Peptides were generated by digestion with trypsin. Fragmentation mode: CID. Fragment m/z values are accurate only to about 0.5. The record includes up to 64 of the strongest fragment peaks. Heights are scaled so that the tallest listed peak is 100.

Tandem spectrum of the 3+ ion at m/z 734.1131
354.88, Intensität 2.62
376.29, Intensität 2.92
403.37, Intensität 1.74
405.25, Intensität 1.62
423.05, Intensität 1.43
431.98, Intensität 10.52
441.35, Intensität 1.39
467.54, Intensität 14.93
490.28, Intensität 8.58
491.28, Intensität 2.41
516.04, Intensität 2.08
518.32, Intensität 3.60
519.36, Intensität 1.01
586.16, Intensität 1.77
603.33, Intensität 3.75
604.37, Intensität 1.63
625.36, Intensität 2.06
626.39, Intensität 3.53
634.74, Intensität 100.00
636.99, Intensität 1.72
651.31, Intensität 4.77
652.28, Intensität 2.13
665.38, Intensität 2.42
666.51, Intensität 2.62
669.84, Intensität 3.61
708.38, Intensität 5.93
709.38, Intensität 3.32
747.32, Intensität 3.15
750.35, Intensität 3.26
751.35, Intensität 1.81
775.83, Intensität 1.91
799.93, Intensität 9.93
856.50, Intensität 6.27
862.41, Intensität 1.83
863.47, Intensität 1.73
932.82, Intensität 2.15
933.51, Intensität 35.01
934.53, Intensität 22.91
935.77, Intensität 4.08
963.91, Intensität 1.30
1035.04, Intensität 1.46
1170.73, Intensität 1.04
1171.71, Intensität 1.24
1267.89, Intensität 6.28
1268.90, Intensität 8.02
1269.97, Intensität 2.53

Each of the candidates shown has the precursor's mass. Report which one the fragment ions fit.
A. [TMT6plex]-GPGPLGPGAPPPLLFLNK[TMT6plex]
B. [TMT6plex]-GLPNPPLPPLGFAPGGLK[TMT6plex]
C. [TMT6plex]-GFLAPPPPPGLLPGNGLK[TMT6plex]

Final answer: A, [TMT6plex]-GPGPLGPGAPPPLLFLNK[TMT6plex].

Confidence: 99%
Assigned peaks: 376.29 -> y1 | 431.98 -> b8++ or y5++ | 467.54 -> b9++ | 490.28 -> y2 | 491.28 -> y2 isotope | 516.04 -> b10++ | 603.33 -> y3 | 604.37 -> y3 isotope | 625.36 -> y9-H2O++ | 634.74 -> y9++ | 651.31 -> b5 | 652.28 -> b5 isotope | 708.38 -> b6 | 709.38 -> b6 isotope | 750.35 -> y4 | 751.35 -> y4 isotope | 799.93 -> b15++ | 856.50 -> b16++ | 933.51 -> b9 | 934.53 -> b9 isotope | 1170.73 -> y8 | 1267.89 -> y9